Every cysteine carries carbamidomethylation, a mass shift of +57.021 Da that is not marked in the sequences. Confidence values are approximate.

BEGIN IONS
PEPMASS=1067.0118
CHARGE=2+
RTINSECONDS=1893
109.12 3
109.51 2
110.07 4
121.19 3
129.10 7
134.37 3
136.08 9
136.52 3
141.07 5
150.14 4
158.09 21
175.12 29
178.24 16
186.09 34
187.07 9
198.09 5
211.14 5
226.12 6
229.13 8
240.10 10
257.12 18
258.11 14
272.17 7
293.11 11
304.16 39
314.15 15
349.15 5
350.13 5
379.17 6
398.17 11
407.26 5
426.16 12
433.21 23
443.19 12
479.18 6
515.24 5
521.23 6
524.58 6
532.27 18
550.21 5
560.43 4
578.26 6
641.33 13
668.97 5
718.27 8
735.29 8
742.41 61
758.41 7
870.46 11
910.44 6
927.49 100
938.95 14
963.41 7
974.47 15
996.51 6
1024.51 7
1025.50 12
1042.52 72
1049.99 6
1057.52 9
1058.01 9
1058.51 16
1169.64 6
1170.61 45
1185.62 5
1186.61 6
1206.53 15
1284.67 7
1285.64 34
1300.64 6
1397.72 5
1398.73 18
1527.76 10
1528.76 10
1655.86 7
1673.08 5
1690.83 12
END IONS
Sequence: NAAGEYELDKN[+0.9840]GQPIVEER
Estimated confidence: high
Mods: deamidation on N11
Elemental formula: C90H141N25O35
Monoisotopic mass: 2132.0022 Da
Mass error: +3.2 ppm
Bond coverage: 16 of 18
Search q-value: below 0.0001
Measured neutral mass: 2132.009 Da
Order not shown by the fragments: N1-A2, P14-I15
Peak identities:
175.12	y1
304.16	y2
433.21	y3
532.27	y4
742.41	y6
870.46	y7
927.49	y8
1042.52	y9
1170.61	y10
1285.64	y11
1398.73	y12
1527.76	y13
1690.83	y14
910.44	y15(2+)
938.95	y16(2+)
974.47	y17(2+)
186.09	b2
257.12	b3
314.15	b4
443.19	b5
735.29	b7
963.41	b9
1206.53	b11
515.24	y4-NH3
1024.51	y9-H2O
1025.50	y9-NH3
240.10	b3-NH3
426.16	b5-NH3
718.27	b7-NH3
158.09	a2
229.13	a3
1058.01	prec-H2O(2+)
1058.51	prec-NH3(2+)
187.07	int(GE)
211.14	int(PI)
226.12	int(QP)
258.11	int(AGE)
293.11	int(EY)
350.13	int(GEY)
398.17	int(N[+0.9840]GQP)
479.18	int(GEYE)
521.23	int(YELD)
136.08	Imm-Y
1528.76	y13+i

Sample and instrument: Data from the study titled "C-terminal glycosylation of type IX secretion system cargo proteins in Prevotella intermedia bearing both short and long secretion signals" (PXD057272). The sample is from Prevotella intermedia ATCC 25611 = DSM 20706. Sample details: strain: ATCC 25611; medium: brain-heart infusion and tryptic soy broth with hemin, vitamin K and cysteine; time: 24 h growth. The sample was digested using trypsin. Analysis was carried out on Orbitrap Fusion Lumos.